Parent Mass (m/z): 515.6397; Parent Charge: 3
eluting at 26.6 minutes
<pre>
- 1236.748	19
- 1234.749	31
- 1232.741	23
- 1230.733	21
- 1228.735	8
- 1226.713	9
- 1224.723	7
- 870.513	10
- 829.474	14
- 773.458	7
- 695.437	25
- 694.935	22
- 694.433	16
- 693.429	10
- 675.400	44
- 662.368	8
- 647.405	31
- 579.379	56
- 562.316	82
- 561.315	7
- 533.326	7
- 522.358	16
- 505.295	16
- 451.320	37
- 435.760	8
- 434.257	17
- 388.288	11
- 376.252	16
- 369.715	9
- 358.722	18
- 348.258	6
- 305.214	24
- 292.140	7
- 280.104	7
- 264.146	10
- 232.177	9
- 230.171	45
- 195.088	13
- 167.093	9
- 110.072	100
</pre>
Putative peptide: (tmtpro)-AEGIPGHGAK(tmtpro)
Certainty: 0.99
PTMs: a TMTpro tag on the N-terminus and a TMTpro tag on K10
Backbone bonds with an ion: 9 of 9
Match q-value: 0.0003
Neutral mass: 1543.897 Da
Stretches of unproven order: none
Interpreted peaks:
110.072: H immonium
562.316: b(3)
579.379: y(3)
675.400: b(4)
451.320: y(1)
647.405: a(4)
305.214: whole tag
358.722: y(4)++
505.295: b(2)
522.358: y(2)
376.252: b(1)
829.474: b(6)
195.088: internal GH
870.513: y(6)
167.093: internal GH-CO
435.760: y(6)++
292.140: internal PGH
773.458: y(5)
348.258: a(1)

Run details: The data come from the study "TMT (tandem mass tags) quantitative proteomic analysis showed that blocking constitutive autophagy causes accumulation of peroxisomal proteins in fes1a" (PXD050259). The sample material stems from Arabidopsis thaliana. Experimental condition: material: seedlings; medium: MS solid medium. Proteins were cut into peptides with trypsin. Instrument used: Q Exactive HF. Fragmentation used: HCD.